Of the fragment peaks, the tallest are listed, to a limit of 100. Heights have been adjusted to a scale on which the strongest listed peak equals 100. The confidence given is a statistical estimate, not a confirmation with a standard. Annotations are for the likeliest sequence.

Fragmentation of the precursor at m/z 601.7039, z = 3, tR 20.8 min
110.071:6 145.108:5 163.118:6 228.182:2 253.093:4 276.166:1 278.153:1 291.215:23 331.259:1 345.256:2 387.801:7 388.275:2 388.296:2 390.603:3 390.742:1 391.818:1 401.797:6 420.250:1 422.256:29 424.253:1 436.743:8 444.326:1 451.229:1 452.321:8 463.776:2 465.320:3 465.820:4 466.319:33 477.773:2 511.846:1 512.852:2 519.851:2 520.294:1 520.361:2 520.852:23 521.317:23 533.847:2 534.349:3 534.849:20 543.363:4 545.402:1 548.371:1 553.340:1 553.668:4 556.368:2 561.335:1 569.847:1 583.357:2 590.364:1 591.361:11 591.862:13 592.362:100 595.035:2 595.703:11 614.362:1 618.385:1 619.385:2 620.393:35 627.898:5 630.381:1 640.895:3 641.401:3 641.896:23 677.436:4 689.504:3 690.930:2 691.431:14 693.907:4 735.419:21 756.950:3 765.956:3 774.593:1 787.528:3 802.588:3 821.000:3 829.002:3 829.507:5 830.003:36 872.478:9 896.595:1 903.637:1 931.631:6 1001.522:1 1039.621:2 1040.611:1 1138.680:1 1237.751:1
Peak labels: 110.071 (imm. H); 145.108 (cleaved tag); 253.093 (int HD); 291.215 (y1+); 345.256 (b2++); 401.797 (b3++); 422.256 (y2+); 436.743 (y6++); 451.229 (int HDVV); 466.319 (b4++); 534.849 (b5++); 583.357 (b6-H2O++); 592.362 (b6++); 595.703 (precursor-H2O+++); 620.393 (y4+); 641.896 (b7++); 689.504 (b2+); 691.431 (b8++); 693.907 (y9++); 735.419 (y5+); 756.950 (b9++); 774.593 (a3+); 802.588 (b3+); 872.478 (y6+); 903.637 (a4+); 931.631 (b4+); 1001.522 (y7+)
Ranked matches:
1. (itraq4)-K(itraq4)K(itraq4)IEHDVVMK(itraq4) (prob. 0.99)
Modifications: an iTRAQ 4-plex tag on the N-terminus, an iTRAQ 4-plex tag on K1, an iTRAQ 4-plex tag on K2 and an iTRAQ 4-plex tag on K10; Precursor mass error: -2.0 ppm; Explained intensity: 62%; Bonds covered: 9 of 9; Protein: Leydig cell tumor 10 kDa protein homolog (C19orf53, Q9UNZ5); Protein positions: 59-68; Protein's organism: Homo sapiens

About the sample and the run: Sample from Homo sapiens. Quantitative proteomics comparing a metastatic clone of the colorectal cancer cell line HCT116 with its non-metastatic parent clone. Samples were iTRAQ 4-plex labelled (metastatic: 116/117. Sample conditions: strain: HCT116; material: cells; health: colorectal cancer; itraq mix: metastatic clone (116, 117) vs non-metastatic parent clone (114, 115). The peptides result from digestion with trypsin. Instrument used: LTQ Orbitrap Velos.